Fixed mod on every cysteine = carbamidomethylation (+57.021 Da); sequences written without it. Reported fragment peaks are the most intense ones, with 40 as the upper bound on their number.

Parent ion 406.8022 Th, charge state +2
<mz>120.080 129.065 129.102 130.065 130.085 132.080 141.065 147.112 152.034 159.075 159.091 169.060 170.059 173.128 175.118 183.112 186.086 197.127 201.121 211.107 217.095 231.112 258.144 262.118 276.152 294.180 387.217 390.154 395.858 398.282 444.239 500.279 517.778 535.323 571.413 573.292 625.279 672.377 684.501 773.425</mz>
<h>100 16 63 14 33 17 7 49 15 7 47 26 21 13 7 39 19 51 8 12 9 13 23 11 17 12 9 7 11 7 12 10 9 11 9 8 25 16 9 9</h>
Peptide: KLVLIVK
How sure: 45%
Competing matches: KLVILVK (prob. 45%)
Leucine and isoleucine cannot be told apart here.
Observed mass: 811.590 Da
What each peak is, assuming the first: 129.102 y(1)-18, 130.085 y(1)-17, 147.112 y(1), 398.282 precursor-17^2, 571.413 y(5), 684.501 y(6)

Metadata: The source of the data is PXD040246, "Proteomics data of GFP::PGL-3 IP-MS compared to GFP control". organism=Caenorhabditis elegans. Experimental condition: material: embryos; treatment: heat stress (26 °C); extract: GFP-Trap immunoprecipitation. Cleaved with trypsin. Spectra were acquired by HCD fragmentation; the instrument was Orbitrap Exploris 480.